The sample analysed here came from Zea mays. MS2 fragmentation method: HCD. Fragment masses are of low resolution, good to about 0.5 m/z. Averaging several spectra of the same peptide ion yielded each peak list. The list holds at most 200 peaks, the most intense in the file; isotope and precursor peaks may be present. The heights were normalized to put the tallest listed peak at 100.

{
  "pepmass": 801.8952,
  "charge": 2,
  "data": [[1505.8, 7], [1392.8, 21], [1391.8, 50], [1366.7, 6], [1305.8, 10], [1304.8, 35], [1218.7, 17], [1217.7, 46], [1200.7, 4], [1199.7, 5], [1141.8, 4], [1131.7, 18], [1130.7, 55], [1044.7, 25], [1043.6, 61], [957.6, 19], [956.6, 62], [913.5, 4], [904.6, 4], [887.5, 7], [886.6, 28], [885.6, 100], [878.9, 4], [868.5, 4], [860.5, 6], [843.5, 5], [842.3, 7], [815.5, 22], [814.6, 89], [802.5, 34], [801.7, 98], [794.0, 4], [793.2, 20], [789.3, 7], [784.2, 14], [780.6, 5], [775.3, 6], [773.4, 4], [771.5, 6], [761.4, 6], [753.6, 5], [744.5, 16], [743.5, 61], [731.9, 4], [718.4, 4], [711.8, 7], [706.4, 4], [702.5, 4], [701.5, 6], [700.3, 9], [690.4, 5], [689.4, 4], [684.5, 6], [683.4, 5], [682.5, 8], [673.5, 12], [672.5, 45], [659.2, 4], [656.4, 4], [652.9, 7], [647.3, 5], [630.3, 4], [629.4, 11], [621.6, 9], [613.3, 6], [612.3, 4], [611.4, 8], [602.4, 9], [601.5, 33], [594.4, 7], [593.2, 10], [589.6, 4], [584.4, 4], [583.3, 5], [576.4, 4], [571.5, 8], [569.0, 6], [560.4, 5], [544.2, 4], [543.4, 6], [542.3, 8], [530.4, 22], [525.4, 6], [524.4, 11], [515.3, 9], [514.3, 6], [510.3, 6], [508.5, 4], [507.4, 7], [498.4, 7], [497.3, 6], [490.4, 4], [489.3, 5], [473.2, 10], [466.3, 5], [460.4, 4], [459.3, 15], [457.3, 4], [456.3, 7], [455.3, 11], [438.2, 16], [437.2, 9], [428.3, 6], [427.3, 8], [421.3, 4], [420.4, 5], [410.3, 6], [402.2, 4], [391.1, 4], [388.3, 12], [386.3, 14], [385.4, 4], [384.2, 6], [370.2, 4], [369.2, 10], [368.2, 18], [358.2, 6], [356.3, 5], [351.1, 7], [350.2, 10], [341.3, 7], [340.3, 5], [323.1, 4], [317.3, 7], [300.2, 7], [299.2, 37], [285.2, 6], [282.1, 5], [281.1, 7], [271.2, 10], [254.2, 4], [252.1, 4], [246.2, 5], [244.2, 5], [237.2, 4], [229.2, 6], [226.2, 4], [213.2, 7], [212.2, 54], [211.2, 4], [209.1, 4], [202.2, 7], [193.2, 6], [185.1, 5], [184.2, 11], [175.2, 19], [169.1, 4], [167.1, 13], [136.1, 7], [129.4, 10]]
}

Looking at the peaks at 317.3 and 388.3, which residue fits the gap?
Peak-to-peak difference 71.0; matches alanine (A), residue mass 71.0.

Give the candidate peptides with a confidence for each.
PNSSSSSAAAAAAAAAAAR
Conf.: firm
Could also be: none in contention

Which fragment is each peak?
175.2 y1, 246.2 y2, 317.3 y3, 388.3 y4, 459.3 y5, 530.4 y6, 601.5 y7, 672.5 y8, 743.5 y9, 814.6 y10, 885.6 y11, 956.6 y12, 1043.6 y13, 1130.7 y14, 1217.7 y15, 1304.8 y16, 1391.8 y17, 1505.8 y18, 212.2 b2, 299.2 b3, 386.3 b4, 473.2 b5, 560.4 b6, 647.3 b7, 718.4 b8, 860.5 b10, 868.5 y11-NH3, 281.1 b3-H2O, 368.2 b4-H2O, 455.3 b5-H2O, 542.3 b6-H2O, 629.4 b7-H2O, 700.3 b8-H2O, 771.5 b9-H2O, 913.5 b11-H2O, 184.2 a2, 271.2 a3, 358.2 a4, 690.4 a8, 761.4 a9, 793.2 p-H2O 2+, 460.4 y5 13C, 602.4 y7 13C, 673.5 y8 13C, 744.5 y9 13C, 815.5 y10 13C, 886.6 y11 13C, 957.6 y12 13C, 1044.7 y13 13C, 1131.7 y14 13C, 1218.7 y15 13C, 1305.8 y16 13C, 1392.8 y17 13C

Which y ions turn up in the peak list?
y1, y2, y3, y4, y5, y6, y7, y8, y9, y10, y11, y12, y13, y14, y15, y16, y17 and y18.